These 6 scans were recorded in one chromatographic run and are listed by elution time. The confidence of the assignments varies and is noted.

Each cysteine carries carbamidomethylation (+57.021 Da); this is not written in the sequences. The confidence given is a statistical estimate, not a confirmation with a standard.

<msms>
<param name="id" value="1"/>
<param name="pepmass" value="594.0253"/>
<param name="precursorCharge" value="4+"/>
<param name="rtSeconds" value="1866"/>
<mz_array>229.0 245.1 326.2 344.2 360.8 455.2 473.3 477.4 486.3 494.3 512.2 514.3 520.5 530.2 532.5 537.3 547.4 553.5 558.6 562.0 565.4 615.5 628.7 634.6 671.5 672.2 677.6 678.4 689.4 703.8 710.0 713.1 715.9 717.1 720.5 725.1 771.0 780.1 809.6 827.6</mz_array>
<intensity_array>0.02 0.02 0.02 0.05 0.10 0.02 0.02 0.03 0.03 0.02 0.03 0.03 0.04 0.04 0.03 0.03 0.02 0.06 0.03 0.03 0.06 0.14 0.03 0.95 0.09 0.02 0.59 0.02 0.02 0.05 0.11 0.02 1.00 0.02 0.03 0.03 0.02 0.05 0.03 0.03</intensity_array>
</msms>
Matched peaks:
  486.3 y4
  720.5 y6 +PH
  360.8 y6++
  780.1 y13++
  615.5 y16+++ +VSV
  634.6 y17+++ +G
  677.6 y18+++ +E
  344.2 b3 +(fo)-SLD
  473.3 b4 +E
  530.2 b5 +G
  827.6 b15++
  671.5 y18-H2O+++
  710.0 y19-H2O+++
  455.2 b4-H2O
Candidate peptides:
* (fo)-SLDEGVSVEGEKEHEPHSSHR, 80%
* S(fo)LDEGVSVEGEKEHEPHSSHR, 10%
Protein: Voltage-dependent R-type calcium channel subunit alpha-1E (Cacna1e, Q61290)

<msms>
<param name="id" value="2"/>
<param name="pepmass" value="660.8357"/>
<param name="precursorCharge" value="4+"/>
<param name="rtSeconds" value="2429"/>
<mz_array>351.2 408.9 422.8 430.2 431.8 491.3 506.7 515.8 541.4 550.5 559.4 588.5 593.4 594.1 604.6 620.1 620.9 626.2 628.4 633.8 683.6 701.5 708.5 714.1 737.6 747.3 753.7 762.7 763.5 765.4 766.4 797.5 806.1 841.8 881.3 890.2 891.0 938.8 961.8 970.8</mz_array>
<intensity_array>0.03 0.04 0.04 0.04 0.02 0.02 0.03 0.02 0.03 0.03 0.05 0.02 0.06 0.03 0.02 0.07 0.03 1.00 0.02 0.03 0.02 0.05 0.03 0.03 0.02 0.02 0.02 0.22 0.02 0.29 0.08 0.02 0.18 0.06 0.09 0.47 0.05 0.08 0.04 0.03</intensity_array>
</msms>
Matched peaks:
  491.3 y4
  701.5 y6 +PL
  714.1 y13++
  762.7 y14++ +P
  806.1 y15++ +S
  841.8 y16++ +A
  890.2 y17++ +P
  938.8 y18++ +P
  626.2 y18+++
  430.2 b4
  593.4 b5 +Y
  708.5 b6 +N(deam)
  765.4 b7 +G
  559.4 b11++
  881.3 y17-H2O++
  766.4 b7 M+1
Candidate peptides:
* RTATYN(deam)GPPASPSLSHEATPLSQTR, 95%
Bond coverage: 11 of 24 | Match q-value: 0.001

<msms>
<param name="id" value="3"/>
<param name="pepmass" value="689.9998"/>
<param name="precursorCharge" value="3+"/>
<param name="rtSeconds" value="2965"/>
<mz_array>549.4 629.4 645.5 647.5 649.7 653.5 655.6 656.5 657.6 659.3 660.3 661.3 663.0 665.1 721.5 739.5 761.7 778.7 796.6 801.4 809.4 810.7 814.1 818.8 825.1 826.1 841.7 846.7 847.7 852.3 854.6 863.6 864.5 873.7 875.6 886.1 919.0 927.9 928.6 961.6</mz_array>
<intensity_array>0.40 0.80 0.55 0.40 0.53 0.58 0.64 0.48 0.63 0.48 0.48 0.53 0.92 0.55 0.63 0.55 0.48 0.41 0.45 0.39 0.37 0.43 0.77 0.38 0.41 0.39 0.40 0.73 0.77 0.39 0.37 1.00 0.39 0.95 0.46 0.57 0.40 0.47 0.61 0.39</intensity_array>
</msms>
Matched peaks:
  549.4 y10++
  629.4 y11++ +C
  665.1 y12++ +A
  721.5 y13++ +L
  778.7 y14++ +N
  814.1 y15++ +A
  927.9 y17++ +EV
  739.5 b7
  863.6 y8 or y16++
Candidate peptides:
* LVEVANLACSM(ox)STNEDGIK isolated at M+1, 75%
* something else, 25%

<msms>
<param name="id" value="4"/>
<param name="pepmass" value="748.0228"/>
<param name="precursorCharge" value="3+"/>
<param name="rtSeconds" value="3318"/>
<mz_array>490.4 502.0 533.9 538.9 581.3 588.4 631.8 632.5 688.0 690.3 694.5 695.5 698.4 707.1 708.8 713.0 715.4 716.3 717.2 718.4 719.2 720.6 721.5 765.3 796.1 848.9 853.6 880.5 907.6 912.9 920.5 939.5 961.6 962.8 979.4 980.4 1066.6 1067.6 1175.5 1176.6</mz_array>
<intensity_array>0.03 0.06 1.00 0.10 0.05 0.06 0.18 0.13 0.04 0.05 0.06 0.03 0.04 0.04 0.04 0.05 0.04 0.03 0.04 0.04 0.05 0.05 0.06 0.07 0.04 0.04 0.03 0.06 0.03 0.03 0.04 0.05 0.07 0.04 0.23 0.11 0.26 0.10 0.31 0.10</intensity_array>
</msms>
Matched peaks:
  581.3 y5
  694.5 y6 +I
  1066.6 y10
  533.9 y10++
  631.8 y12++ +PV
  880.5 b8
  979.4 b9 +V
  538.9 b10++ +P
  1175.5 b11 +V
  588.4 b11++
  695.5 y6 M+1
  980.4 b9 M+1
  1067.6 y10 M+1
  1176.6 b11 M+1
Candidate peptides:
* YSAAQEDDVPVPGM(ox)AISFEAK isolated at M+1, 65%
* YSAAQEDDVPVP(ox)GMAISFEAK isolated at M+1, 25%

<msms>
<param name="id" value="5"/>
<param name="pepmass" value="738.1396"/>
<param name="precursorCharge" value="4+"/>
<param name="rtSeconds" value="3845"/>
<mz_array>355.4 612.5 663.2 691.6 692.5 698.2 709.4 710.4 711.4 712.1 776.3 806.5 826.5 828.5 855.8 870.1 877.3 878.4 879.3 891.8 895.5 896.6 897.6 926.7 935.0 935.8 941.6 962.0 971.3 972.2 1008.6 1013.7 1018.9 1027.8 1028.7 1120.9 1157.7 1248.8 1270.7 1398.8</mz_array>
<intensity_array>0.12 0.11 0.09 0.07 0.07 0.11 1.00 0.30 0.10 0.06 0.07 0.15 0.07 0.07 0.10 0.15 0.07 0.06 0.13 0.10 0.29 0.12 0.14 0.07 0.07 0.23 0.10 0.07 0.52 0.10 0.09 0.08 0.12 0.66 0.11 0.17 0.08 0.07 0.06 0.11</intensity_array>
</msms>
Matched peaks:
  612.5 y5
  709.4 y6 +P
  355.4 y6++
  895.5 y7 +W
  1008.6 y8 +I
  776.3 y13++
  826.5 b8
  941.6 b9 +D
  1157.7 b11 +SE
  1270.7 b12 +L
  1398.8 b13 +Q
  828.5 b15++ +KE
  879.3 b16++ +T
  935.8 b17++ +L
  971.3 b18++ +A
  1027.8 b19++ +I
  1120.9 b20++ +W
  870.1 b16-H2O++
  926.7 b17-H2O++
  962.0 b18-H2O++
  1018.9 b19-H2O++
  710.4 y6 M+1
Candidate peptides:
* GGADRQQLDSELQKETLAIWPHLSQK isolated at M+1, 99%
Bond coverage: 12 of 25 | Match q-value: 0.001

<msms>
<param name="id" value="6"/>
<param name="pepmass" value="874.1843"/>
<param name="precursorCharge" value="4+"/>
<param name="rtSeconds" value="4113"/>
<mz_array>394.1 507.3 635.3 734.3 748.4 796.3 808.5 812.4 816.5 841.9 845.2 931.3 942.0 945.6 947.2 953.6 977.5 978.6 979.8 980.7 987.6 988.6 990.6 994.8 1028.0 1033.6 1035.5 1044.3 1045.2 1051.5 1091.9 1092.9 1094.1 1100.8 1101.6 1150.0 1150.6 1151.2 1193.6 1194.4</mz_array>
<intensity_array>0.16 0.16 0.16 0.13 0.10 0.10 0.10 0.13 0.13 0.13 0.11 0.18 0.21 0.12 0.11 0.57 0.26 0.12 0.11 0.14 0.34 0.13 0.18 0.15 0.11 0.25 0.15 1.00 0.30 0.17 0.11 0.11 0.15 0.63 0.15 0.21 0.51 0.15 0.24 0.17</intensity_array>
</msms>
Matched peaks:
  394.1 y3 +SCK
  507.3 y4 +L
  635.3 y5 +Q
  748.4 y6 +L
  977.5 y8 +DN
  1193.6 y10 +SE
  816.5 y14++
  1051.5 y26+++
  1094.1 y27+++ +Q
  987.6 b16++
  1044.3 b17++ +L
  1100.8 b18++ +L
  1150.0 b19++ +V
  978.6 y8 M+1
  1194.4 y10 M+1
Candidate peptides:
* VLQYLQQETQATHCCLLLVSEDNLQLSCK isolated at M+2, 85%
* something else, 15%
Bond coverage: 12 of 28 | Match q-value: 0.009

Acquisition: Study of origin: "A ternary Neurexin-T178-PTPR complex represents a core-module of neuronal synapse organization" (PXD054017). Species in the dataset: Mus musculus and Rattus norvegicus. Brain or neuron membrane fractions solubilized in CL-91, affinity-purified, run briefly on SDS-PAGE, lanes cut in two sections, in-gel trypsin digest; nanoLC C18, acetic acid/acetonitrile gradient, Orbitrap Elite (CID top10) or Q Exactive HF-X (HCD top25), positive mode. Conditions of this sample: material: brain membrane fraction; treatment: affinity purification with anti-CAC1E; method: Orbitrap Elite, CID top10. Digestion protease: trypsin. Fragment ions were generated by CID. Fragment masses are of low resolution, good to about 0.5 m/z.